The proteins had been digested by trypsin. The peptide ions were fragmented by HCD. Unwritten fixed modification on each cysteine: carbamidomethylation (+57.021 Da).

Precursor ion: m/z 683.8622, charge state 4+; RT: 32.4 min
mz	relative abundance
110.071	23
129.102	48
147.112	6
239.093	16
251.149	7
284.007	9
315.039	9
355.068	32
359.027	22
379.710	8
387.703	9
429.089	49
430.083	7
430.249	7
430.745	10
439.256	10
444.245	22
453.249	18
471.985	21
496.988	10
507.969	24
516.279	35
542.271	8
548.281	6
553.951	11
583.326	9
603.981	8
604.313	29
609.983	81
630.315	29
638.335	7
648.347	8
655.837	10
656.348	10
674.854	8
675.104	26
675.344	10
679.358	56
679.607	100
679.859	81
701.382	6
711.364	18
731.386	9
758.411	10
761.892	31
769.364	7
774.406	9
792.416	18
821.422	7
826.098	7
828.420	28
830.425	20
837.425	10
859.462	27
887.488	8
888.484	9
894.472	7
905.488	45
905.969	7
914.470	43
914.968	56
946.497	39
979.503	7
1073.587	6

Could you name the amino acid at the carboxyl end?
Lysine, written K.

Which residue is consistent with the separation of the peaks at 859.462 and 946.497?
The spacing of 87.035 matches serine (S), whose residue mass is 87.032.

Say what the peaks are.
110.071 imm. H, 129.102 y1-H2O+, 147.112 y1+, 251.149 int(HL), 379.710 y7++, 387.703 b6-H2O++, 444.245 b7-H2O++, 453.249 b7++, 516.279 y5+, 542.271 b4+, 553.951 y15+++, 609.983 y17+++, 630.315 y6+, 656.348 b11++, 679.358 prec-H2O++++, 679.607 prec-NH3++++, 679.859 prec-NH3++++ iso1, 711.364 y13++, 758.411 y7+, 761.892 y14++, 774.406 b6-H2O+, 792.416 b6+, 821.422 y15-H2O++, 828.420 b14-H2O++, 830.425 y15++, 837.425 b14++, 859.462 y8+, 887.488 b7-H2O+, 888.484 b7-NH3+, 905.488 b7+, 905.969 y17-NH3++, 914.470 y17++, 914.968 y17++ iso1, 946.497 y9+, 979.503 b17-NH3++, 1073.587 b9+

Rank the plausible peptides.
EKFHHLIPAHTFTNISTKNPQGSK - 99%

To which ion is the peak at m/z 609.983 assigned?
Ion: y17+++. m/z: 609.983. Corresponds to the last 17 residues (PAHTFTNISTKNPQGSK), charge 3+.